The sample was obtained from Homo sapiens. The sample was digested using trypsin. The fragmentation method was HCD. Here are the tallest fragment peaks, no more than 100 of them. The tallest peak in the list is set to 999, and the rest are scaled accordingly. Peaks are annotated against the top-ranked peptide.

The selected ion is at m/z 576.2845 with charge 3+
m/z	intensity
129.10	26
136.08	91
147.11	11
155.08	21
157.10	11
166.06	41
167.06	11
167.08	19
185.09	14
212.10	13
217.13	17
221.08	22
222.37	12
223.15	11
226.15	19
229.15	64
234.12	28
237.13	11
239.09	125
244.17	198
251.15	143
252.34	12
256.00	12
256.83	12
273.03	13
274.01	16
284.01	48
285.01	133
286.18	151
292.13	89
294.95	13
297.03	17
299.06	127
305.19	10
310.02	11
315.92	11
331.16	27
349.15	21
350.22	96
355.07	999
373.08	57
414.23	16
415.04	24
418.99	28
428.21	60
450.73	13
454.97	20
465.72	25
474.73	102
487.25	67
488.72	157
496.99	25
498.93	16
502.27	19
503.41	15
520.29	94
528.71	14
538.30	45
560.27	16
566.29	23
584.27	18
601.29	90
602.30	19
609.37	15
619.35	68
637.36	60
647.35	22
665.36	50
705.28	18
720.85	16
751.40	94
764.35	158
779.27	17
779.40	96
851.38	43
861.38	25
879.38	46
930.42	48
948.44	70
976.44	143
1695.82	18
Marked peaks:
147.11	y1
244.17	y2
487.25	y5
601.29	y6
764.35	y7
879.38	y8
976.44	y9
488.72	y9++
251.15	b2
350.22	b3
538.30	b5
637.36	b6
751.40	b7
129.10	y1-H2O
226.15	y2-H2O
584.27	y6-NH3
861.38	y8-H2O
520.29	b5-H2O
619.35	b6-H2O
223.15	a2
609.37	a6
136.08	Imm-Y
Proposed peptide: IHVSTVNPN(+0.98)YNGGEPK 0.99
Molecular formula: C75H115N21O26
Mass error: -0.3 ppm
Matched intensity: 36%
Bonds covered: 11 of 15
From protein: Homeobox protein Hox-C4 (HOXC4, P09017)
Taxon: Homo sapiens